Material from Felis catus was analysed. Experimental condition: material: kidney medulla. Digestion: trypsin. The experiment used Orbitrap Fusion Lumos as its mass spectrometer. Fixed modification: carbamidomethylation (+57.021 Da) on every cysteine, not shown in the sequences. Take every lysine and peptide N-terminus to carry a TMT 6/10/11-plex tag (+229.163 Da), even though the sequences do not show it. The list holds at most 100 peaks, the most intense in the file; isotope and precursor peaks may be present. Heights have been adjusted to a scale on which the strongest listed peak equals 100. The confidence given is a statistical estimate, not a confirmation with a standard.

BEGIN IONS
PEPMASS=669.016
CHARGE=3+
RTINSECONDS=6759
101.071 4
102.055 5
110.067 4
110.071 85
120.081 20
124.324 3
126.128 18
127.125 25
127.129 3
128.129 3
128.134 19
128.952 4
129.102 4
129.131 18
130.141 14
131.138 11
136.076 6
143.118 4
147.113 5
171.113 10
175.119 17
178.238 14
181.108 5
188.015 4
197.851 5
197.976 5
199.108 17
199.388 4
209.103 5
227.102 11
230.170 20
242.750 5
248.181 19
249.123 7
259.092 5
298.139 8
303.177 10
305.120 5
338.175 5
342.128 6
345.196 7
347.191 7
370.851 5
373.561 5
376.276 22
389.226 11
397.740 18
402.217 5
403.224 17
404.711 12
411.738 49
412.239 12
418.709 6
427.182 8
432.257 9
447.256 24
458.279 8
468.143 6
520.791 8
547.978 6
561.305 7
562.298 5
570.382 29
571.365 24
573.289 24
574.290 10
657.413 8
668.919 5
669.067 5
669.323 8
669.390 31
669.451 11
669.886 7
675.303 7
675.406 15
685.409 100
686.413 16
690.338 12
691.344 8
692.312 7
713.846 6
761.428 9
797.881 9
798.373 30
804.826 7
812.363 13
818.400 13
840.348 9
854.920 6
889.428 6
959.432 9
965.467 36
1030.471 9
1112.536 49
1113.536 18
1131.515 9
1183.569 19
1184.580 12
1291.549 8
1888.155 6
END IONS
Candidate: DLLNHAFFQEETGVR
Certainty: 99%
Runners-up: none found
Modifications: only the fixed ones; Explained intensity: 55%; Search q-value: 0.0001; Species: Felis catus; Residues whose order the peaks leave open: T12-V14
Fragment annotation:
mz,ion
101.071,imm. Q
102.055,imm. E
110.071,imm. H
120.081,imm. F
126.128,reporter
127.125,reporter
127.129,reporter
128.129,reporter
128.134,reporter
129.131,reporter
130.141,reporter
131.138,reporter
175.119,y1
181.108,int. HA-CO
209.103,int. HA
230.170,tag ion
259.092,int. EE
345.196,b1
403.224,b5-NH3²⁺
411.738,b5²⁺
412.239,b5²⁺ iso1
432.257,y4
447.256,b6²⁺
458.279,b2
520.791,b7²⁺
571.365,b3
657.413,a4
685.409,b4
686.413,b4 iso1
690.338,y6
691.344,y6 iso1
818.400,y7
965.467,y8
1112.536,y9
1113.536,y9 iso1
1183.569,y10
1184.580,y10 iso1